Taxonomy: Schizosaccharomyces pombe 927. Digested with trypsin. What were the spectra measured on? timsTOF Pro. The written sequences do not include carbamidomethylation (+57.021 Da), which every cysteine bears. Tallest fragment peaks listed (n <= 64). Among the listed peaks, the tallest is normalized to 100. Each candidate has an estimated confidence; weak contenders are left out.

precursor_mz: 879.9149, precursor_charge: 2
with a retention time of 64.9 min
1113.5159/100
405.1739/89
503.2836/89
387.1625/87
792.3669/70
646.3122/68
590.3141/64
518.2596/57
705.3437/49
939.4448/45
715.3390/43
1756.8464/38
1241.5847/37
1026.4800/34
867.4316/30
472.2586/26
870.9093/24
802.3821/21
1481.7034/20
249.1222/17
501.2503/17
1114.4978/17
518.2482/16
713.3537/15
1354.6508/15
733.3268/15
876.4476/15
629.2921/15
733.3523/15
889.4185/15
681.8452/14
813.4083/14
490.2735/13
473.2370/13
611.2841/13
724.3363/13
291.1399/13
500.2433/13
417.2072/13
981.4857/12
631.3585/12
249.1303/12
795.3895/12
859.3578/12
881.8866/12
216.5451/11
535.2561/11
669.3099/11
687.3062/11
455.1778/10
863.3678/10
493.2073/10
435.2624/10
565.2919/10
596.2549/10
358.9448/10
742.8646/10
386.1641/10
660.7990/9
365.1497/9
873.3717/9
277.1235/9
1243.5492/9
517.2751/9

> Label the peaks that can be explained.
- y5, 503.2836
- y6 +S, 590.3141
- y7 +D, 705.3437
- y8 +S, 792.3669
- y9 +F, 939.4448
- y10 +S, 1026.4800
- y11 +S, 1113.5159
- y12 +Q, 1241.5847
- y13 +L, 1354.6508
- b2 +EF, 277.1235
- b3 +Q, 405.1739
- b4 +L, 518.2596
- b5 +Q, 646.3122
- b6 +S, 733.3523
- y13-NH3++, 669.3099
- b3-H2O, 387.1625
- b4-H2O, 500.2433
- b5-NH3, 629.2921
- b6-H2O, 715.3390
- b7-H2O, 802.3821
- a2, 249.1222
- precursor-H2O++, 870.9093
- int(FQLQ), 517.2751

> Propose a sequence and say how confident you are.
EFQLQSSFSDSPTASK
Confidence in the match: confident

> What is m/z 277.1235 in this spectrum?
m/z 277.1235 is assigned as b2, that is, the first 2 residues (EF), charge 1+.